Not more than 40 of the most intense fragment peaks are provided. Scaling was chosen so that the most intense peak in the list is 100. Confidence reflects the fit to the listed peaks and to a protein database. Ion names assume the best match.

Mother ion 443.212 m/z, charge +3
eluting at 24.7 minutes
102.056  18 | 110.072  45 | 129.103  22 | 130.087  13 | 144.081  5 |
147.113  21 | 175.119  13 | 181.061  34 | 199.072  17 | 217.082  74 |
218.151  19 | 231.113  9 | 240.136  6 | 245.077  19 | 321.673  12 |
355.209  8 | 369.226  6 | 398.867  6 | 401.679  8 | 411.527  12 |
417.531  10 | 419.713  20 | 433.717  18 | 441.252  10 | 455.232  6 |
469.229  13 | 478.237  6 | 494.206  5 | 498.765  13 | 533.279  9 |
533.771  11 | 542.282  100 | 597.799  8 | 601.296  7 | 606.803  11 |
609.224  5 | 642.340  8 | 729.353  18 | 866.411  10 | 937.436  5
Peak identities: 147.113 y(1) +K, 218.151 y(2) +A, 355.209 y(3) +H, 441.252 y(7)^2, 498.765 y(8)^2 +D, 542.282 y(9)^2 +S, 606.803 y(10)^2 +E, 245.077 b(2) +DE, 129.103 y(1)-H2O, 130.087 y(1)-NH3, 533.279 y(9)-H2O^2, 533.771 y(9)-NH3^2, 597.799 y(10)-H2O^2, 217.082 a(2), 102.056 imm E, 110.072 imm H
Top candidate: DESDRLEQHAK
Reliability: 99%
Close rivals: nothing close
Calculated mass: 1326.6164 Da
Explained intensity: 61%
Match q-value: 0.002
Protein match: Vesicle transport protein USE1 (USE1, A0A8V1ADL5)
Position in protein: 217-227
Taxon: Gallus gallus
Precursor neutral mass: 1326.614 Da

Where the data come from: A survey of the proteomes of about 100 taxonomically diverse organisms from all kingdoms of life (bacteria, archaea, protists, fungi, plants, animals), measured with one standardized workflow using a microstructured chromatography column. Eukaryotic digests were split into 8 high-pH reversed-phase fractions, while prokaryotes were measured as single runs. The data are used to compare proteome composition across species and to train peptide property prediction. Sample details: organism: Gallus gallus; fraction: high-pH fraction 7. The protein sample was treated with trypsin for digestion. MS/MS on Q Exactive, fragmentation by HCD.